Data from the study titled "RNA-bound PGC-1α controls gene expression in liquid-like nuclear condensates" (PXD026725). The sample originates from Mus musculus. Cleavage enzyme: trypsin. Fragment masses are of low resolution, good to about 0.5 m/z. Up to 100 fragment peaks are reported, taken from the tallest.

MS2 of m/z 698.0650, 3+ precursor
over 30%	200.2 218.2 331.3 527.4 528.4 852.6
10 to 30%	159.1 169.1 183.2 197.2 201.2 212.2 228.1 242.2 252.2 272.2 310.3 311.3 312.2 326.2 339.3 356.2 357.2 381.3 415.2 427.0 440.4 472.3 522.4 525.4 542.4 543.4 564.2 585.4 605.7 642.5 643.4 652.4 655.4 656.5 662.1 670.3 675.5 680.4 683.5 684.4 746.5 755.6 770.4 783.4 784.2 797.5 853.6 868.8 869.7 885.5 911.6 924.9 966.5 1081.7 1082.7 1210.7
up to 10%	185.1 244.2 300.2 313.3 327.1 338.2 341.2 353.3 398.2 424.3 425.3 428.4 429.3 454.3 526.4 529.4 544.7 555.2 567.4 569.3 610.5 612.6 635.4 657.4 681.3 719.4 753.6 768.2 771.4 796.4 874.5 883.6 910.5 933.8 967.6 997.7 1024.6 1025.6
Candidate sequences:
- NLKWLDLKDNPLDPVLAK - firm
Precursor mass error: +0.2 ppm | Protein match: Leucine-rich repeat-containing protein 59 (Lrrc59, Q922Q8) | Position in protein: 109-126 | Organism: Mus musculus | Residues the ladder does not order: N1-L2, P14-V15, A17-K18
Fragment annotation: 159.1: Imm-W, 200.2: a2 or y2-18, 218.2: y2, 228.1: b2, 331.3: y3, 339.3: b3-17, 356.2: b3, 527.4: y5, 528.4: y5 isotope, 542.4: b4, 605.7: y11^2, 642.5: y6, 643.4: y6 isotope, 655.4: b5, 662.1: y12^2, 719.4: y13^2, 755.6: y7, 770.4: b6, 783.4: b13^2, 852.6: y8, 853.6: y8 isotope, 883.6: b7, 966.5: y9, 967.6: y9 isotope, 1081.7: y10, 1082.7: y10 isotope